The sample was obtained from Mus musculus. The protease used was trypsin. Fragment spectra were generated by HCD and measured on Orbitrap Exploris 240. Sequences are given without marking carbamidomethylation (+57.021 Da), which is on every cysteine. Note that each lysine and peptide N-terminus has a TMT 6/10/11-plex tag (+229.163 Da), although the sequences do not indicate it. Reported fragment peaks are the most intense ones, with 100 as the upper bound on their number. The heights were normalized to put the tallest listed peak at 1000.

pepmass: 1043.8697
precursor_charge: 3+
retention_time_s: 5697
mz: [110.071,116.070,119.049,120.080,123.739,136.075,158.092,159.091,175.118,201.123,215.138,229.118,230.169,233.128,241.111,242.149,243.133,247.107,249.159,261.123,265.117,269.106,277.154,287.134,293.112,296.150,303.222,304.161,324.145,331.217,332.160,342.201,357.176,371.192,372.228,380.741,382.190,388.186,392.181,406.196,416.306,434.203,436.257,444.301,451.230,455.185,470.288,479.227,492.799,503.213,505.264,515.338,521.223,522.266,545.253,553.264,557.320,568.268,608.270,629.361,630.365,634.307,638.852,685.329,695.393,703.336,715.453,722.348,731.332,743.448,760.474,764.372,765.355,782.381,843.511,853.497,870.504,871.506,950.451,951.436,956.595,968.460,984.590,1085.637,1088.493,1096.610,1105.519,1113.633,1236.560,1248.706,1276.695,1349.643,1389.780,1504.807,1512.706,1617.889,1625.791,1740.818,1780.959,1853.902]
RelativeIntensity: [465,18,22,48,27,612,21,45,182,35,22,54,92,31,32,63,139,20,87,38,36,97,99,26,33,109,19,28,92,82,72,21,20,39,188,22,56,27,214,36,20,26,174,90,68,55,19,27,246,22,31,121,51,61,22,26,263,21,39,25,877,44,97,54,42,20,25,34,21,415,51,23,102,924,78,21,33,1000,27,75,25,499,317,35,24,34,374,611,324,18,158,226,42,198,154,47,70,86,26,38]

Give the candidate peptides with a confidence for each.
TLADLQLEYLDLYLMHWPYAFER - 99%

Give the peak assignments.
imm. H 110.071; imm. F 120.080; imm. Y 136.075; y1-NH3 158.092; imm. W 159.091; y1 175.118; int. DL-CO 201.123; int. LE-CO 215.138; int. DL 229.118; whole tag 230.169; int. PY-CO 233.128; int. MH-CO 241.111; int. LQ 242.149; int. LE 243.133; int. YL-CO 249.159; int. PY 261.123; int. EY-CO 265.117; int. MH 269.106; int. YL 277.154; y2-NH3 287.134; int. EY 293.112; int. HW-CO 296.150; a1 303.222; y2 304.161; int. HW 324.145; b1 331.217; int. PYA 332.160; int. LDL 342.201; int. DLQ 357.176; int. QLE 371.192; int. LMH 382.190; int. LEY-H2O 388.186; int. YLD 392.181; int. LEY 406.196; a2 416.306; y3-NH3 434.203; b2 444.301; y3 451.230; int. MHW 455.185; int. PYAF 479.227; int. YLDL 505.264; b3 515.338; int. EYLD 521.223; y4 522.266; int. YLMH 545.253; y8²⁺ 553.264; int. LMHW 568.268; int. PYAFE 608.270; b4 630.365; y5 685.329; a5 715.453; b5 743.448; y6-H2O 764.372; y6-NH3 765.355; y6 782.381; a6 843.511; b6-H2O 853.497; b6 871.506; y7-H2O 950.451; y7-NH3 951.436; a7 956.595; y7 968.460; b7 984.590; a8 1085.637; y8-NH3 1088.493; b8-NH3 1096.610; y8 1105.519; b8 1113.633; y9 1236.560; a9 1248.706; b9 1276.695; y10 1349.643; b10 1389.780; b11 1504.807; y11 1512.706; b12 1617.889; y12 1625.791; y13 1740.818; b13 1780.959; y14 1853.902